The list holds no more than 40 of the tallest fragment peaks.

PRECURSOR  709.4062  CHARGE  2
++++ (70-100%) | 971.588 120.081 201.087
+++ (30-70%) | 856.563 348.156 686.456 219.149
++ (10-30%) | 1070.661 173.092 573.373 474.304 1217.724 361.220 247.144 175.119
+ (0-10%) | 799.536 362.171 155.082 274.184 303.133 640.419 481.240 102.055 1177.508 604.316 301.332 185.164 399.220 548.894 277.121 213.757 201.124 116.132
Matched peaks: imm. E (102.055) | imm. F (120.081) | a2 (173.092) | y1 (175.119) | b2 (201.087) | internal-LS (201.124) | internal-FV-CO (219.149) | internal-FV (247.144) | y2 (274.184) | internal-EF (277.121) | b3 (348.156) | y3 (361.220) | internal-FVD (362.171) | y4 (474.304) | y5 (573.373) | y6 (686.456) | y7 (799.536) | y8 (856.563) | y9 (971.588) | y10 (1070.661) | y11 (1217.724)
Ranking:
1) AEFVDGLLVLSVR: near certain, 99%
Modifications: none
Formula: C65H108N16O19
Calculated mass: 1416.7977 Da
Matched intensity: 96%
Species: Nitrososphaera viennensis
Order taken from the database: A1-E2

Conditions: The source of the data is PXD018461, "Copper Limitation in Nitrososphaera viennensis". Species sampled: Nitrososphaera viennensis EN76. Experimental condition: strain: EN76; material: cells; treatment: copper limitation (TETA chelator); time: 13 days; extract: TRIzol protein extract. Digestion was done with trypsin. The mass spectrometer used for acquisition was Q Exactive Plus. These are deconvoluted peaks, so an ion of higher charge, the precursor included, can appear at its 1+ m/z.